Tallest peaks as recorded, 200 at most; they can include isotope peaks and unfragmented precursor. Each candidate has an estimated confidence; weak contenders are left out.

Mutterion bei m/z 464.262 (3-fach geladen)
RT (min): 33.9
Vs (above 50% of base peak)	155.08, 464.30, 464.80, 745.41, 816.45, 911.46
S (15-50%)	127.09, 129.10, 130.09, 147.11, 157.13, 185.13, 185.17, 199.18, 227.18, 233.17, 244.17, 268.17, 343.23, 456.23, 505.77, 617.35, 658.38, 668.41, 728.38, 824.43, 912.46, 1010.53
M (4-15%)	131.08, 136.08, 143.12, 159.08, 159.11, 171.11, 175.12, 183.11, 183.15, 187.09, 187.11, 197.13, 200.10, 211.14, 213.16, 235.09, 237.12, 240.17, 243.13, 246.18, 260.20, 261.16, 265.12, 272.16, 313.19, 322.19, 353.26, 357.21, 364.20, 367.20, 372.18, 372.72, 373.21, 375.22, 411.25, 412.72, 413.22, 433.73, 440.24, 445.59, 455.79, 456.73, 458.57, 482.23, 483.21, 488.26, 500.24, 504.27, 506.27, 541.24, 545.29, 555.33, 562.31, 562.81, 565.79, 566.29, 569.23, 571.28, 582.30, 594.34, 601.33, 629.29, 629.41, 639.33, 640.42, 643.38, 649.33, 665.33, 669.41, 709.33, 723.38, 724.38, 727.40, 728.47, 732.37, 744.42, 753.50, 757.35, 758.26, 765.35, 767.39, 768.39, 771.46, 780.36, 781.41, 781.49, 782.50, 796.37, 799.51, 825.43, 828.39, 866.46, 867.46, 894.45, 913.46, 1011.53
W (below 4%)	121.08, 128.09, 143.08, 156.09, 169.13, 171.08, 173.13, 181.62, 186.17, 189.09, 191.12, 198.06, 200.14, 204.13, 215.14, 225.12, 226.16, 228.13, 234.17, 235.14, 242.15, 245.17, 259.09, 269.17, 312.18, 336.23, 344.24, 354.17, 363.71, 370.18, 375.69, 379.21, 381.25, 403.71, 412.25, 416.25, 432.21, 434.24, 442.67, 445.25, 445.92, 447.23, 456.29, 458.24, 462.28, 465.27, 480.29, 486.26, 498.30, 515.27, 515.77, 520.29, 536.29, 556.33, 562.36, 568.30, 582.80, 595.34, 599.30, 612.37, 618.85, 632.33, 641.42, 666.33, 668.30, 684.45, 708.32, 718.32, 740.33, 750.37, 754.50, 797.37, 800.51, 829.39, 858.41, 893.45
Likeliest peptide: GPLLVSTENHPVK, probability 0.99
Molecular formula: C62H103N17O19
Monoisotopic mass: 1389.7616 Da
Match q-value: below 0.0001
Ion assignments:
y1 147.11
y2 246.18
y3 343.23
y4 480.29
y5 594.34
y6 723.38
y7 824.43
y7²⁺ 412.72
y8 911.46
y8²⁺ 456.23
y9 1010.53
y9²⁺ 505.77
y10²⁺ 562.31
y11²⁺ 618.85
y12³⁺ 445.25
b2 155.08
b3 268.17
b4 381.25
y1-H2O 129.10
y1-NH3 130.09
y4-H2O 462.28
y7-H2O²⁺ 403.71
y8-H2O 893.45
y8-H2O²⁺ 447.23
y12-H2O²⁺ 658.38
b10-H2O²⁺ 515.77
a2 127.09
a3 240.17
a4 353.26
a2+i 128.09
b2+i 156.09
b3+i 269.17
y3+i 344.24
y7²⁺+i 413.22
y12³⁺+i 445.59
y12³⁺+2i 445.92
y8²⁺+i 456.73
y9²⁺+i 506.27
y10²⁺+i 562.81
y5+i 595.34
y6+i 724.38
y7+i 825.43
y8+i 912.46
y8+2i 913.46
y9+i 1011.53

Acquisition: The sample derives from Cricetulus griseus. The sample: strain: CHO-K1GS (non-antibody producing); material: cell pellet; medium: CD FortiCHO with 4 mM L-glutamine; treatment: cycloheximide before harvest; dose: 100 µg/ml for 5 min; time: 96 h (exponential phase). Cleavage enzyme: trypsin. Tandem mass spectra were obtained on Orbitrap Eclipse by means of HCD fragmentation.